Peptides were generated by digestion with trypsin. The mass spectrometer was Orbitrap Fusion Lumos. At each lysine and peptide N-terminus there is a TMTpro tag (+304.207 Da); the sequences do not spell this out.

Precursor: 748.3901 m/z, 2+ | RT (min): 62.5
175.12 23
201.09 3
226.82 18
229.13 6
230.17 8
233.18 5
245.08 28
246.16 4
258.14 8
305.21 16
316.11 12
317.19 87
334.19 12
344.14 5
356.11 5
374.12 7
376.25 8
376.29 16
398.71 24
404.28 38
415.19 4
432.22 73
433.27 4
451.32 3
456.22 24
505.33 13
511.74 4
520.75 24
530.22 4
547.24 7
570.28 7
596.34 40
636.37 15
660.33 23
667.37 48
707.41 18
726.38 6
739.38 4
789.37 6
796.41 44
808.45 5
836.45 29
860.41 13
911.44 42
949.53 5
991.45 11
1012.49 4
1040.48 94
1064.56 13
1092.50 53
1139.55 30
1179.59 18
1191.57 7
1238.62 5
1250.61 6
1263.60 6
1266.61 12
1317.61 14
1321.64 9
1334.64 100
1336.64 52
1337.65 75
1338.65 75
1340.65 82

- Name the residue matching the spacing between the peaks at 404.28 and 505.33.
  The difference is 101.05, which corresponds to threonine (T), residue mass 101.05.

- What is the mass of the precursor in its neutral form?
  Multiplying (m/z − 1.00728) by 2 gives a neutral mass of 1494.766 Da.

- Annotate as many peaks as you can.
  175.12: y1
246.16: y2
317.19: y3
432.22: y4
547.24: y5
660.33: y6
789.37: y7
860.41: y8
991.45: y9
1092.50: y10
404.28: b1
505.33: b2
636.37: b3
707.41: b4
836.45: b5
949.53: b6
1064.56: b7
1179.59: b8
1250.61: b9
229.13: y2-NH3
415.19: y4-NH3
530.22: y5-NH3
376.29: a1
808.45: a5
739.38: parent-H2O++
344.14: int(LDD)
305.21: intact tag

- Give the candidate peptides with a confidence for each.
  VTMAELDDAAR
Match probability: 99%